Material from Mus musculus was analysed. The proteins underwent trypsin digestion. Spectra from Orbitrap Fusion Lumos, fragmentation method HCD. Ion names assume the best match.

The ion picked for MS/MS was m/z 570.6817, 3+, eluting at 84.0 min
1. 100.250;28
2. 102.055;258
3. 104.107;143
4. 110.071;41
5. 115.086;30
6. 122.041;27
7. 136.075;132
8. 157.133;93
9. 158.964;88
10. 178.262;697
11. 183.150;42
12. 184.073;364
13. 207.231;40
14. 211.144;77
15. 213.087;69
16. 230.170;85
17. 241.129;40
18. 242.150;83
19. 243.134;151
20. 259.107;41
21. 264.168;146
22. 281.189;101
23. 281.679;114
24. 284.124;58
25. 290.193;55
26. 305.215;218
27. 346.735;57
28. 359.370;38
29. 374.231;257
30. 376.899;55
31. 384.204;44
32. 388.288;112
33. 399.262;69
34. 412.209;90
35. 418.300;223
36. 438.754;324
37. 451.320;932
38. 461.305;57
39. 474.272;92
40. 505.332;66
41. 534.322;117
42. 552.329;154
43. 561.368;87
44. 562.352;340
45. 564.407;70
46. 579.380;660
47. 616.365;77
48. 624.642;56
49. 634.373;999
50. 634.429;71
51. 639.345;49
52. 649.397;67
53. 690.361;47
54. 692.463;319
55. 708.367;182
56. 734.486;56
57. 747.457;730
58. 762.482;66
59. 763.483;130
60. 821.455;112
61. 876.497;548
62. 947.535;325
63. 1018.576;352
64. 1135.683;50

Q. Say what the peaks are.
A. 451.320 y1; 579.380 y2; 290.193 y2²⁺; 692.463 y3; 346.735 y3²⁺; 418.300 b1; 505.332 b2; 634.373 b3; 747.457 b4; 876.497 b5; 947.535 b6; 1018.576 b7; 561.368 y2-H2O; 562.352 y2-NH3; 281.679 y2-NH3²⁺; 616.365 b3-H2O; 242.150 int LQ; 243.134 int EL; 102.055 immonium E; 305.215 intact tag

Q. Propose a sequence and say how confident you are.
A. [TMTpro]-ISELEAALQK[TMTpro]
How sure: 99%

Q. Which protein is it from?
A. Protein Hook homolog 1 (Hook1, Q8BIL5), residues 585 to 594.